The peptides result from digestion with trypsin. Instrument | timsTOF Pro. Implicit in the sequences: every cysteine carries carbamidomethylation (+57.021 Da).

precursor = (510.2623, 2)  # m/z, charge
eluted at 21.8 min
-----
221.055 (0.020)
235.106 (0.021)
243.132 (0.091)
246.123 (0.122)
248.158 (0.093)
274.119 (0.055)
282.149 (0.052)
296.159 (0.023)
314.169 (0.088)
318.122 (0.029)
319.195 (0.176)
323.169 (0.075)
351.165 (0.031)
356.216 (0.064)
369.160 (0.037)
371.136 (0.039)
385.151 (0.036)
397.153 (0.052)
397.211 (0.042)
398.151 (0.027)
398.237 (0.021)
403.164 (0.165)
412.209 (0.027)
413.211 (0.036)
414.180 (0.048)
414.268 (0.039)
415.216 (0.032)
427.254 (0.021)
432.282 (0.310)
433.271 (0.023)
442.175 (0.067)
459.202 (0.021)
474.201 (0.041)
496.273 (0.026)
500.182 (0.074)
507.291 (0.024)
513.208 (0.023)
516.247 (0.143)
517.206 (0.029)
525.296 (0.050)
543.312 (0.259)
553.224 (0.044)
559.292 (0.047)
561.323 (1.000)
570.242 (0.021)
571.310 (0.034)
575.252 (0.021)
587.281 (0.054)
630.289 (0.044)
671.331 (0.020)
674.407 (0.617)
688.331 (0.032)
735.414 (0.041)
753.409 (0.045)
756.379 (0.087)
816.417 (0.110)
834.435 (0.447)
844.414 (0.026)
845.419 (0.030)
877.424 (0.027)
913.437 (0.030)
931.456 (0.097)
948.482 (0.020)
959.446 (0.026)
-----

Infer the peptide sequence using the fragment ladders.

For precursor m/z 510.2623 and charge 2+: neutral mass 1018.510 Da.

y-ion ladder, read starting at the C-terminus, from H2O plus a proton (19.018):
y2 248.158: +229.140 = a mass that would fit K + T
y3 319.195: +71.037 = A
y4 432.282: +113.087 = L/I
y5 561.323: +129.041 = E
y6 674.407: +113.084 = L/I
y7 834.435: +160.028 = C(+57.02)
y8 948.482: +114.047 = N
Interval from the last y ion to the full peptide (MH+): 71.04 = A

From these steps alone: ANCLELA[229.140]. Leu and Ile weigh the same, so both are written L.

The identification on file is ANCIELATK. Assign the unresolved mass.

TK accounts for the 229.140 gap (calc. 229.143).
The peptide's calculated mass is 1018.512 Da.

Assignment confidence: almost certain
Assignments:
561.323	y_5
674.407	y_6
834.435	y_7
432.282	y_4
543.312	y_5-H2O
319.195	y_3
403.164	internal CIE
516.247	internal CIEL
816.417	y_7-H2O
931.456	y_8-NH3
248.158	y_2
243.132	internal IE
314.169	internal ELA
442.175	b_4-NH3
356.216	internal IEL
274.119	internal CI
414.268	y_4-H2O
385.151	internal CIE-H2O
415.216	internal ELAT
517.206	internal NCIE
318.122	a_3
296.159	internal ELA-H2O
459.202	b_4
427.254	internal IELA
570.242	b_5-H2O
948.482	y_8